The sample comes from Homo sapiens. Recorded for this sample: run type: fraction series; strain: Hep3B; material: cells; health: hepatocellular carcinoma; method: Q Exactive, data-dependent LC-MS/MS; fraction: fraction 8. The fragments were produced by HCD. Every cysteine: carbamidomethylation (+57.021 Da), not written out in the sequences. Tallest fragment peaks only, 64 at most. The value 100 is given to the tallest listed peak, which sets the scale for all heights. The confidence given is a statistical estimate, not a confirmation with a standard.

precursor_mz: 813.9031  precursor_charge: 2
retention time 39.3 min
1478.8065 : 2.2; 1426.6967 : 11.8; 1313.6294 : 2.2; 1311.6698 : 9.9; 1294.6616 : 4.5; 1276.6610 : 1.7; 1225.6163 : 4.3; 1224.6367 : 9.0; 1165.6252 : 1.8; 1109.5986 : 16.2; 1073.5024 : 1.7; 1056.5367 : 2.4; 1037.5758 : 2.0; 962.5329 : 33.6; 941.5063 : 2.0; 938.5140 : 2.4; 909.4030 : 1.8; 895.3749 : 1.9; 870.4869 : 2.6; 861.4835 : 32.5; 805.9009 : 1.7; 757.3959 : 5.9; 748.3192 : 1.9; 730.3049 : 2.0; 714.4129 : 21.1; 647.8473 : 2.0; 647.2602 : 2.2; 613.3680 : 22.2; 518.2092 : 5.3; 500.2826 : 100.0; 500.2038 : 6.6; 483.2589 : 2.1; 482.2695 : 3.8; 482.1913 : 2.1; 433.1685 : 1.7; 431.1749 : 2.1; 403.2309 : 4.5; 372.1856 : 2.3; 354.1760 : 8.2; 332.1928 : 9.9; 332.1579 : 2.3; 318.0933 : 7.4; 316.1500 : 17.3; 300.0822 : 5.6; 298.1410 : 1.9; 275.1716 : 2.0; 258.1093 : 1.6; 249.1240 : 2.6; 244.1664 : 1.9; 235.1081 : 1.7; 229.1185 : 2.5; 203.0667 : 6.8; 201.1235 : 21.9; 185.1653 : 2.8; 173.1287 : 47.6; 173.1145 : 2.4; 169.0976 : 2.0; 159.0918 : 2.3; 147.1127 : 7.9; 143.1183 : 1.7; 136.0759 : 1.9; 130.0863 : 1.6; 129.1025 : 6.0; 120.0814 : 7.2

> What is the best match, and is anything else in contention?
SLDSDFTFTLPAGQK, near certain

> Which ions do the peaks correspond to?
mz,ion
120.0814,imm F
129.1025,y1-H2O
130.0863,y1-NH3
147.1127,y1
169.0976,int. PA
173.1287,a2
201.1235,b2
203.0667,int. DS
229.1185,int. LD
249.1240,int. FT
275.1716,y2
298.1410,b3-H2O
300.0822,int. DSD-H2O
316.1500,b3
318.0933,int. DSD
332.1928,y3
354.1760,int. PAGQ
403.2309,y4
431.1749,int. LDSD
483.2589,y5-NH3
500.2038,b5-H2O
500.2826,y5
518.2092,b5
613.3680,y6
714.4129,y7
748.3192,b7-H2O
861.4835,y8
962.5329,y9
1109.5986,y10
1224.6367,y11
1311.6698,y12
1426.6967,y13